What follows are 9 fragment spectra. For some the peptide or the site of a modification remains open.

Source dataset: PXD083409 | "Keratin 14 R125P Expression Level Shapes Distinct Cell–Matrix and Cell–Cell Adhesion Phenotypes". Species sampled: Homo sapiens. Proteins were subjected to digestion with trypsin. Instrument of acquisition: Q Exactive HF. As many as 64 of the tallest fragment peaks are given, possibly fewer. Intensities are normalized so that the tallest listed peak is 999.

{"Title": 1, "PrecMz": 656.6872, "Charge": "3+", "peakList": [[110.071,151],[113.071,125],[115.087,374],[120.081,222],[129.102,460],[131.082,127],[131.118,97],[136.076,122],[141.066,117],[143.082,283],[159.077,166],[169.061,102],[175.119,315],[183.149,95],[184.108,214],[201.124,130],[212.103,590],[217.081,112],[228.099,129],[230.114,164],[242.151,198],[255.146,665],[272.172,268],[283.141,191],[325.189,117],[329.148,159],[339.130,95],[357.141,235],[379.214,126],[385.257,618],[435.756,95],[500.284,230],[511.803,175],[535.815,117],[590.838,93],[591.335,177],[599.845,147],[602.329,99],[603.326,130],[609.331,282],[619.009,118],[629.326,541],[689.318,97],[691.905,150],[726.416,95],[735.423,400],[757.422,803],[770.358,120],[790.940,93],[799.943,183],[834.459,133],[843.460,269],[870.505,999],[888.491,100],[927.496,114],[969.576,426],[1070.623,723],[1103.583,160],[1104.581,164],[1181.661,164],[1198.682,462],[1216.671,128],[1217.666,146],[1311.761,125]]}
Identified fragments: 175.119 -> y1, 272.172 -> y2, 385.257 -> y3, 500.284 -> y4, 629.326 -> y5, 757.422 -> y6, 379.214 -> y6^2+, 870.505 -> y7, 435.756 -> y7^2+, 969.576 -> y8, 1070.623 -> y9, 535.815 -> y9^2+, 1198.682 -> y10, 599.845 -> y10^2+, 1311.761 -> y11, 691.905 -> y12^2+, 735.423 -> y13^2+, 799.943 -> y14^2+, 834.459 -> y15^2+, 609.331 -> y17^3+, 143.082 -> b2, 230.114 -> b3, 255.146 -> y2-17, 1181.661 -> y10-17, 590.838 -> y10-18^2+, 591.335 -> y10-17^2+, 726.416 -> y13-18^2+, 790.940 -> y14-18^2+, 212.103 -> b3-18, 283.141 -> b4-18, 115.087 -> a2, 113.071 -> int(AS[Dehydrated]-28), 131.082 -> int(AS-28), 141.066 -> int(AS[Dehydrated]), 159.077 -> int(AS), 201.124 -> int(TV), 217.081 -> int(ES), 228.099 -> int(SAS[Dehydrated]), 242.151 -> int(LQ), 357.141 -> int(SAS[Dehydrated]E)
Interpretation: AASAS[Dehydrated]ESALQTVIKEDLPR
P(correct): 50%
Alternatives: AASASE[Dehydrated]SALQTVIKEDLPR [15%]; AASASES[Dehydrated]ALQTVIKEDLPR [15%]; something else [20%]
Positional isomers that this scan does not fully resolve.

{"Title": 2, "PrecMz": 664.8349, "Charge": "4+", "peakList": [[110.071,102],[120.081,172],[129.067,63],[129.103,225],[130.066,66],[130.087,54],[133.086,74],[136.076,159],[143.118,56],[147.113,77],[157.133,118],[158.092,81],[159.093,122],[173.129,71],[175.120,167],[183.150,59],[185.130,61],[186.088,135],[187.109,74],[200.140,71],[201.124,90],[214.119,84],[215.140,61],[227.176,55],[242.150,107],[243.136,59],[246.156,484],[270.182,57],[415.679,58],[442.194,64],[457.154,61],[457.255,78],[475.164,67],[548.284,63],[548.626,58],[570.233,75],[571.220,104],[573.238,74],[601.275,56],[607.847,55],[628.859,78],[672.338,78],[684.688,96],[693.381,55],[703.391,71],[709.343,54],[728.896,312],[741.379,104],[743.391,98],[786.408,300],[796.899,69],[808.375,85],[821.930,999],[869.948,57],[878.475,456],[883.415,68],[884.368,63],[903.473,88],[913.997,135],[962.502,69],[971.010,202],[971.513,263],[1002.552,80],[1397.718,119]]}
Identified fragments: 175.120 -> y1, 246.156 -> y2, 628.859 -> y11^2+, 693.381 -> y12^2+, 728.896 -> y13^2+, 786.408 -> y14^2+, 821.930 -> y15^2+, 548.284 -> y15^3+, 878.475 -> y16^2+, 913.997 -> y17^2+, 971.010 -> y18^2+, 475.164 -> b4, 158.092 -> y1-17, 869.948 -> y16-17^2+, 962.502 -> y18-17^2+, 457.154 -> b4-18, 570.233 -> b5-18, 571.220 -> b5-17, 884.368 -> b8-17, 157.133 -> int(AI-28), 185.130 -> int(AI), 186.088 -> int(NA), 215.140 -> int(EL-28), 242.150 -> int(LQ), 243.136 -> int(EL), 971.513 -> y18^2+ isotope
Interpretation: QC[Carbamidomethyl]AN[Deamidated]LQNAIADAEQRGELALKDAR
P(correct): 85%
Alternatives: something else [15%]

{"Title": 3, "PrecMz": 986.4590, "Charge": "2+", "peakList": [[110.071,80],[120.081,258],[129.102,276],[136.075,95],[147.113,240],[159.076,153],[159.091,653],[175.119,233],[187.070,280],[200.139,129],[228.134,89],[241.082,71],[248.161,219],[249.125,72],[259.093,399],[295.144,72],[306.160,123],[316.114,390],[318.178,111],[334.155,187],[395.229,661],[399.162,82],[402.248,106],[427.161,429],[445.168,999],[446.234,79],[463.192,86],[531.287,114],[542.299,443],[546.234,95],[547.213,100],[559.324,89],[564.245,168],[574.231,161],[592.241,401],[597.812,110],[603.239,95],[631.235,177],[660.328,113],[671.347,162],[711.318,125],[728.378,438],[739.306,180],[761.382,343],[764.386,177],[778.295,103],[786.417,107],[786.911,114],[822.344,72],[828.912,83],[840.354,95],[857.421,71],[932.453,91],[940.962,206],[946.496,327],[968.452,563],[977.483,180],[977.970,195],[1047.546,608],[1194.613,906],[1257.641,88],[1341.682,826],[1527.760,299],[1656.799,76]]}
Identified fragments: 175.119 -> y1, 402.248 -> y3, 531.287 -> y4, 660.328 -> y5, 761.382 -> y6, 946.496 -> y7, 1047.546 -> y8, 1194.613 -> y9, 597.812 -> y9^2+, 1341.682 -> y10, 671.347 -> y10^2+, 1527.760 -> y11, 764.386 -> y11^2+, 1656.799 -> y12, 828.912 -> y12^2+, 187.070 -> b2, 316.114 -> b3, 631.235 -> b5, 778.295 -> b6, 159.076 -> a2, 603.239 -> a5, 200.139 -> int(LN-28), 228.134 -> int(LN), 241.082 -> int(EE-18), 249.125 -> int(FT), 259.093 -> int(EE), 295.144 -> int(FF), 306.160 -> int(WF-28), 334.155 -> int(WF), 592.241 -> int(EEWF), 120.081 -> Imm-F, 159.091 -> Imm-W
Interpretation: DAEEWFFTK[Carbamidomethyl]TEELNR
P(correct): 90%

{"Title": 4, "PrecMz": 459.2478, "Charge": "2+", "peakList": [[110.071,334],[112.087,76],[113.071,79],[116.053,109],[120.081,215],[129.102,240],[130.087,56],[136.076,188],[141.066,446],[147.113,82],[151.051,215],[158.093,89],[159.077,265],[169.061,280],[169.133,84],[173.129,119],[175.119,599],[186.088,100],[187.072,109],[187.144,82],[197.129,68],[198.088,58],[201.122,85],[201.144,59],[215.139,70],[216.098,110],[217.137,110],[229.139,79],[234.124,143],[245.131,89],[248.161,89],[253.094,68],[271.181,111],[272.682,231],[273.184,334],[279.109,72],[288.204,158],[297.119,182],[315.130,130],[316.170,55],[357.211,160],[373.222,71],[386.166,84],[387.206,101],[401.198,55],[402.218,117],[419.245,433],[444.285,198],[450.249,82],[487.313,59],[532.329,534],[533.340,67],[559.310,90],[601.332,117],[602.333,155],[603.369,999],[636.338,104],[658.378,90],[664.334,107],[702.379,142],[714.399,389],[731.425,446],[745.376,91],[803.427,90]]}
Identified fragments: 175.119 -> y1, 288.204 -> y2, 419.245 -> y3, 532.329 -> y4, 603.369 -> y5, 731.425 -> y6, 187.072 -> b2, 315.130 -> b3, 386.166 -> b4, 158.093 -> y1-17, 402.218 -> y3-17, 714.399 -> y6-17, 169.061 -> b2-18, 297.119 -> b3-18, 159.077 -> a2, 198.088 -> int(SQ-18), 216.098 -> int(SQ), 217.137 -> int(IM-28), 245.131 -> int(IM), 316.170 -> int(AIM), 112.087 -> Imm-R-17
Interpretation: [Acetyl]-GSQAIMLR
P(correct): 90%

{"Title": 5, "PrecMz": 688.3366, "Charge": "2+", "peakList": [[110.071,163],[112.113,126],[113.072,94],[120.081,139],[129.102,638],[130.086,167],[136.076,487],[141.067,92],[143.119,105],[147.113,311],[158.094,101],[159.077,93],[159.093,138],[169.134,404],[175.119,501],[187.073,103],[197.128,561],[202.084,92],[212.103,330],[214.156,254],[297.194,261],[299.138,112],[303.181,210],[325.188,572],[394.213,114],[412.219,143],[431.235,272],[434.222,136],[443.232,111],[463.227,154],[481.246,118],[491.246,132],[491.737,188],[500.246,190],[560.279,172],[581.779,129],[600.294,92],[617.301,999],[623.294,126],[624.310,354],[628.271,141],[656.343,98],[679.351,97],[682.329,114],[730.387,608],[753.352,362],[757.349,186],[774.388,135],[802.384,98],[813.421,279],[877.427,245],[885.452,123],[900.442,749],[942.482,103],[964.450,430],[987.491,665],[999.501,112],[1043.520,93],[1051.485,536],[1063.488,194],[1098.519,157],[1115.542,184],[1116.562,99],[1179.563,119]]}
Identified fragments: 175.119 -> y1, 303.181 -> y3, 431.235 -> y4, 560.279 -> y5, 617.301 -> y6, 730.387 -> y7, 877.427 -> y8, 964.450 -> y9, 1051.485 -> y10, 197.128 -> b2, 325.188 -> b3, 412.219 -> b4, 158.094 -> y1-17, 813.421 -> y8-64, 987.491 -> y10-64, 1115.542 -> y11-64, 394.213 -> b4-18, 481.246 -> b5-18, 628.271 -> b6-18, 112.113 -> a1, 169.134 -> a2, 297.194 -> a3, 159.077 -> int(GE-28), 187.073 -> int(GE)
Interpretation: [Delta:H(2)C(2)]-LGQSSM[Oxidation]LGEQGAR
P(correct): 90%

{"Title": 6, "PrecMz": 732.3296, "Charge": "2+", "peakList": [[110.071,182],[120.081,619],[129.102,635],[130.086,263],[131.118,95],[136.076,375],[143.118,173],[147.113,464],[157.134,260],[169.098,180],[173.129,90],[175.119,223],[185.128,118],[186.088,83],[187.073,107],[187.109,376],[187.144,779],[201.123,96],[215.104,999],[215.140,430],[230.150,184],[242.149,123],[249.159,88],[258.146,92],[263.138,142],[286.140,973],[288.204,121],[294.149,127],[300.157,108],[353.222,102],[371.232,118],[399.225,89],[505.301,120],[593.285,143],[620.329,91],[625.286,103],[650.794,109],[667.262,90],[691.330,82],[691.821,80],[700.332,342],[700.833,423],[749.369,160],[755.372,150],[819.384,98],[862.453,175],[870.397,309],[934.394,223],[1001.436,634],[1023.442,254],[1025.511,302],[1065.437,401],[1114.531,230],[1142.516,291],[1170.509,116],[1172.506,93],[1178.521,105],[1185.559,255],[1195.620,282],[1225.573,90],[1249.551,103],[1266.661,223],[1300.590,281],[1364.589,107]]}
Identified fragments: 147.113 -> y1, 294.149 -> y2, 934.394 -> y7, 1065.437 -> y8, 1178.521 -> y9, 1249.551 -> y10, 625.286 -> y10^2+, 1364.589 -> y11, 215.104 -> b2, 286.140 -> b3, 399.225 -> b4, 1023.442 -> b9, 1170.509 -> b10, 129.102 -> y1-18, 130.086 -> y1-17, 230.150 -> y2-64, 755.372 -> y6-64, 870.397 -> y7-64, 1001.436 -> y8-64, 1185.559 -> y10-64, 593.285 -> y10-64^2+, 1300.590 -> y11-64, 187.109 -> a2, 258.146 -> a3, 371.232 -> a4, 1142.516 -> a10, 700.332 -> prec-64^2+, 300.157 -> int(DAL), 120.081 -> Imm-F, 700.833 -> prec-64^2+ isotope
Interpretation: VDALMDEINFM[Oxidation]K + a sodium ion in place of a proton (+21.982 Da) (site open)
P(correct): 90%

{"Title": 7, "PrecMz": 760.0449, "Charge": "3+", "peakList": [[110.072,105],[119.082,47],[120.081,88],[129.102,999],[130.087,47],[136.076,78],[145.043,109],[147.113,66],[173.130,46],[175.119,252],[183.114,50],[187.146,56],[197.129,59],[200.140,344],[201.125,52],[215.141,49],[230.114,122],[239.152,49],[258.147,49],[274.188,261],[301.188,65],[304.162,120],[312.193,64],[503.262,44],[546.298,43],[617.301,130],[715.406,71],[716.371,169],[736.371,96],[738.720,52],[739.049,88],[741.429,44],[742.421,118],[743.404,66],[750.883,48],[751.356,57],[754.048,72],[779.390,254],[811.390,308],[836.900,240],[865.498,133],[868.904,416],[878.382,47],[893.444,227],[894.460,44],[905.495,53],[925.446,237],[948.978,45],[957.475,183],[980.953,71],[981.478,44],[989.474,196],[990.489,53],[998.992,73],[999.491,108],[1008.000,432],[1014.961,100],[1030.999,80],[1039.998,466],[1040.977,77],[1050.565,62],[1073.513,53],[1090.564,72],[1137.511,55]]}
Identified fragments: 175.119 -> y1, 304.162 -> y2, 811.390 -> y13^2+, 868.904 -> y14^2+, 925.446 -> y15^2+, 989.474 -> y16^2+, 1039.998 -> y17^2+, 736.371 -> y18^3+, 200.140 -> b2, 301.188 -> b3, 779.390 -> y13-64^2+, 836.900 -> y14-64^2+, 893.444 -> y15-64^2+, 957.475 -> y16-64^2+, 980.953 -> y16-17^2+, 1008.000 -> y17-64^2+, 1030.999 -> y17-18^2+, 183.114 -> b2-17, 754.048 -> prec-18^3+
Interpretation: AKTQIN[Deamidated]SQLRPMM[Oxidation]SELEER
P(correct): 55%
Alternatives: AKTQIN[Deamidated]SQLRPM[Oxidation]MSELEER [35%]
Positional isomers that this scan does not fully resolve.

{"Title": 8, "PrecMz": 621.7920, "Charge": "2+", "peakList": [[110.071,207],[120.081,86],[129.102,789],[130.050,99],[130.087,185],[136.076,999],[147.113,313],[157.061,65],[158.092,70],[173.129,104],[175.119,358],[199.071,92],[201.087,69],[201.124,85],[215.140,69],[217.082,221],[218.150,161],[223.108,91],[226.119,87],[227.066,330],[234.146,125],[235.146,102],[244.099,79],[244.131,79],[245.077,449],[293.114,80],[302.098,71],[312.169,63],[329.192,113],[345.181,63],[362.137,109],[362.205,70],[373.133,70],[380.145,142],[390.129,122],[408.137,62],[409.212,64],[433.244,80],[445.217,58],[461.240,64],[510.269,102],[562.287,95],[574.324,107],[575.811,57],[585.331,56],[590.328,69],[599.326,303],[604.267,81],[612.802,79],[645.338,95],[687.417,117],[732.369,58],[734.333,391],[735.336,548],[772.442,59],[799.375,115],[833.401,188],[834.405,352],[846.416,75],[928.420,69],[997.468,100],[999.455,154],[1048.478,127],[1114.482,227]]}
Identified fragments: 175.119 -> y1, 510.269 -> y4, 799.375 -> y6, 928.420 -> y7, 999.455 -> y8, 1114.482 -> y9, 244.131 -> b2, 158.092 -> y1-17, 226.119 -> b2-18, 120.081 -> Imm-F
Interpretation: KDAEAW[Dioxidation]FTSR
P(correct): 40%
Alternatives: something else [60%]

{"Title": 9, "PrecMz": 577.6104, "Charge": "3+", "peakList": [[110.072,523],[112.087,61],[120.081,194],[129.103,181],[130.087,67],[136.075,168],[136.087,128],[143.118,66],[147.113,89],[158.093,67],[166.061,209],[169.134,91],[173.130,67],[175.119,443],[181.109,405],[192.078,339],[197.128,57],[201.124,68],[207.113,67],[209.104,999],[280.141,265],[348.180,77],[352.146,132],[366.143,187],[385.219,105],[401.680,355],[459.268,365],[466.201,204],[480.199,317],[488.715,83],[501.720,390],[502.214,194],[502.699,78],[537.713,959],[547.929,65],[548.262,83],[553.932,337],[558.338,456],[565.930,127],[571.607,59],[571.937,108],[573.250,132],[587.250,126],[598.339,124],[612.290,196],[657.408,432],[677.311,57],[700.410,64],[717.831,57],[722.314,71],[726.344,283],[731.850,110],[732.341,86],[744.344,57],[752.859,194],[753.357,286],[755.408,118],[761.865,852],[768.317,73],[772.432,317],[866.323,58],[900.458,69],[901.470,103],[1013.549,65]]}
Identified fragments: 175.119 -> y1, 459.268 -> y4, 558.338 -> y5, 657.408 -> y6, 772.432 -> y7, 901.470 -> y8, 726.344 -> y13^2+, 761.865 -> y14^2+, 553.932 -> y15^3+, 209.104 -> b2, 280.141 -> b3, 366.143 -> b7^2+, 480.199 -> b9^2+, 537.713 -> b10^2+, 587.250 -> b11^2+, 722.314 -> b14^2+, 158.093 -> y1-17, 385.219 -> y3-17, 755.408 -> y7-17, 717.831 -> y13-17^2+, 752.859 -> y14-18^2+, 753.357 -> y14-17^2+, 181.109 -> a2, 571.607 -> prec-18^3+, 571.937 -> prec-17^3+, 110.072 -> Imm-H, 112.087 -> Imm-R-17
Interpretation: AHAVEGQVEDVVGNLR, carrying a calcium ion in place of two protons (+37.947 Da) at an undetermined site
P(correct): 90%